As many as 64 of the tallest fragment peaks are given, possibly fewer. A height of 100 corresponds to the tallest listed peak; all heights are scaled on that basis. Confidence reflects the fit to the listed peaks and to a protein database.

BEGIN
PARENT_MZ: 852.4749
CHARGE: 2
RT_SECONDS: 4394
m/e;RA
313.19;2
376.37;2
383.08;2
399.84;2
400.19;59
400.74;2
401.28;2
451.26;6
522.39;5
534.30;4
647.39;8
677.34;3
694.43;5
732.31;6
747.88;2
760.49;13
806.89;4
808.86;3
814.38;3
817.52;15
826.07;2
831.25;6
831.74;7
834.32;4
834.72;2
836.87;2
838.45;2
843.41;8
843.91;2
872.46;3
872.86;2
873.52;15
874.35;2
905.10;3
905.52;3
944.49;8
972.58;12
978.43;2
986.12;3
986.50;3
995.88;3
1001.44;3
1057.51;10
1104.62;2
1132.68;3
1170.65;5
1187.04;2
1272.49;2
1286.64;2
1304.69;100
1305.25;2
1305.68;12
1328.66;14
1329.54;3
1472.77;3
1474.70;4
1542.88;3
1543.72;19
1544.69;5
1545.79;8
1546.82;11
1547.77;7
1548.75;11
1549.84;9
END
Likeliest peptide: [TMTpro]-AGTLLIVC[Carbamidomethyl]GDPQR
Conf.: very strong
Mods: a TMTpro tag on the N-terminus and carbamidomethylation on C8
Molecular formula: C67[13C]7H127N19[15N]2O22S
Calculated monoisotopic mass: 1702.9361 Da
Error: -0.5 ppm
Protein match: Uncharacterized protein (KY5_5945, A0A291QHP0)
Protein's organism: Streptomyces formicae
Neutral mass: 1702.935 Da
Residues whose order the peaks leave open: G2-T3, G9-D10, P11-R13
Ion assignments:
ion	m/z
b1	376.37
y3-NH3	383.08
y3	400.19
b3	534.30
b4	647.39
y6	732.31
b5	760.49
y7-NH3	814.38
y7	831.25
parent-H2O++	843.41
b6	873.52
b6 isotope	874.35
y8	944.49
b7	972.58
y9	1057.51
a8	1104.62
b8	1132.68
y10	1170.65
b10-H2O	1286.64
b10	1304.69
y12	1328.66
y12 isotope	1329.54

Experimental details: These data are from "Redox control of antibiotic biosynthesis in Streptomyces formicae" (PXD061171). The origin of the sample is Streptomyces formicae. Sample conditions: material: whole-cell biomass; medium: SFM agar; time: 5 days growth. Digestion was done with trypsin. Fragmentation: CID; instrument: Orbitrap Eclipse. The fragment scans are low resolution (about ±0.5 m/z).